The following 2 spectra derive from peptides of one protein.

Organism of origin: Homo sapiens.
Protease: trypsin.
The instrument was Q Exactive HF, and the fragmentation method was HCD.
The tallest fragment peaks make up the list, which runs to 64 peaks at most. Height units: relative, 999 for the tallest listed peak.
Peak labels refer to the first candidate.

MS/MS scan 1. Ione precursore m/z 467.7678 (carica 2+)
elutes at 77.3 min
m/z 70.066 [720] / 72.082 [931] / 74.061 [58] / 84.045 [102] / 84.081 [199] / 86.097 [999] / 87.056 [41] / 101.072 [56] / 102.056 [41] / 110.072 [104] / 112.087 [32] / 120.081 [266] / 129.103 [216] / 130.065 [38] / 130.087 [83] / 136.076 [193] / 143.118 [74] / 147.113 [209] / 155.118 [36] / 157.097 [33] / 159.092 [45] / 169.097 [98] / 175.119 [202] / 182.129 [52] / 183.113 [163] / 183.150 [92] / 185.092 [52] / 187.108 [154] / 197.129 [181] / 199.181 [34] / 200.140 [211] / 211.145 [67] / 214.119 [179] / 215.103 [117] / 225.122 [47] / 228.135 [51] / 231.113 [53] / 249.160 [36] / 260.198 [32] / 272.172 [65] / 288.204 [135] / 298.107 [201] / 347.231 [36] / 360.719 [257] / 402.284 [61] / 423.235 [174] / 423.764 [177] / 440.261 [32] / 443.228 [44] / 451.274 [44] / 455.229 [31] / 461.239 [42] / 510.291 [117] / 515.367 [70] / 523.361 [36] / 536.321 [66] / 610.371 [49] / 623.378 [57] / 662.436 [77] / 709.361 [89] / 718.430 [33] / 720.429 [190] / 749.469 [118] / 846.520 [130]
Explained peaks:
  147.113 y1+ +K
  260.198 y2+ +I
  347.231 y3+ +S
  510.291 y4+ +Y
  623.378 y5+ +L
  720.429 y6+ +P
  360.719 y6++
  215.103 b2+ +VD
  129.103 y1-H2O+
  130.087 y1-NH3+
  187.108 a2+
  183.150 PL-CO internal
  211.145 PL internal
  461.239 PLYS internal
  70.066 imm P
  72.082 imm V
  84.081 imm K-NH3
  86.097 imm L/I
  136.076 imm Y
Best candidate: VDPLYSIK - 0.99

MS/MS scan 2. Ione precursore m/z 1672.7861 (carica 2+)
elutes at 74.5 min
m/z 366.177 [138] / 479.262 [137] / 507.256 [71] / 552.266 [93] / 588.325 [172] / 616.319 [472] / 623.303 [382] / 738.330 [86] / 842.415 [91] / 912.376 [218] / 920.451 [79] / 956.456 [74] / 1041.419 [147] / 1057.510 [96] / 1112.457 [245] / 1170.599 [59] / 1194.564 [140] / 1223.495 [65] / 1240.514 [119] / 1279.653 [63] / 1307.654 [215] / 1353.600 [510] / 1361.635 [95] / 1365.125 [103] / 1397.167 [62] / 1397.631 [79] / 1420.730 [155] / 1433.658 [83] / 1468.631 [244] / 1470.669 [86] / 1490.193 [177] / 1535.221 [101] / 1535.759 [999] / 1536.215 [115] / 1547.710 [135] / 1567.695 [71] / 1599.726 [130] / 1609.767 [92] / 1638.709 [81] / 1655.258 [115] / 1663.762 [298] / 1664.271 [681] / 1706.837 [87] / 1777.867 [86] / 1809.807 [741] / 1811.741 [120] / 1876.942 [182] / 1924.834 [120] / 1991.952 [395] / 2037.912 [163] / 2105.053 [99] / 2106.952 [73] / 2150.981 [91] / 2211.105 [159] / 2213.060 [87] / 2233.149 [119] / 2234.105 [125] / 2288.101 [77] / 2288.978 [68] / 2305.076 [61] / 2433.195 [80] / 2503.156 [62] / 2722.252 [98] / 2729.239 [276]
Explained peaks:
  552.266 y4+
  623.303 y5+ +A
  738.330 y6+ +D
  912.376 y7+ +C(pam)
  1041.419 y8+ +E
  1112.457 y9+ +A
  1240.514 y10+ +Q
  1353.600 y11+ +L
  1468.631 y12+ +D
  1567.695 y13+ +V
  1809.807 y16+ +GNA
  1924.834 y17+ +D
  2037.912 y18+ +L
  2150.981 y19+ +I
  2503.156 y22+ +NTH
  2729.239 y24+ +PE
  1365.125 y24++
  1433.658 y25++ +H
  1490.193 y26++ +I
  1547.710 y27++ +D
  366.177 b3+ +HID
  479.262 b4+ +I
  616.319 b5+ +H
  842.415 b7+ +PE
  956.456 b8+ +N
  1057.510 b9+ +T
  1194.564 b10+ +H
  1307.654 b11+ +I
  1420.730 b12+ +L
  1535.759 b13+ +D
  1706.837 b15+ +GN
  1777.867 b16+ +A
  1876.942 b17+ +V
  1991.952 b18+ +D
  2105.053 b19+ +L
  2433.195 b22+ +QAE
  2722.252 b24+ +C(pam)D
  1361.635 b24++
  1397.167 b25++ +A
  1470.669 b26++ +F
  1535.221 b27++ +E
  1599.726 b28++ +E
  1223.495 y10-NH3+
  588.325 a5+
  1279.653 a11+
  1663.762 parent-H2O++
  1664.271 parent-NH3++
Best candidate: HIDIHPENTHILDGNAVDLQAEC(pam)DAFEEK - 0.90

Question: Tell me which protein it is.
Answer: Glucosamine-6-phosphate deaminase 1 (GNPDA1, P46926).

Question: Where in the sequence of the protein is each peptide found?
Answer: HIDIHPENTHILDGNAVDLQAECDAFEEK (96-124), VDPLYSIK (266-273).

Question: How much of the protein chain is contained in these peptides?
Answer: 37/289 residues (13%).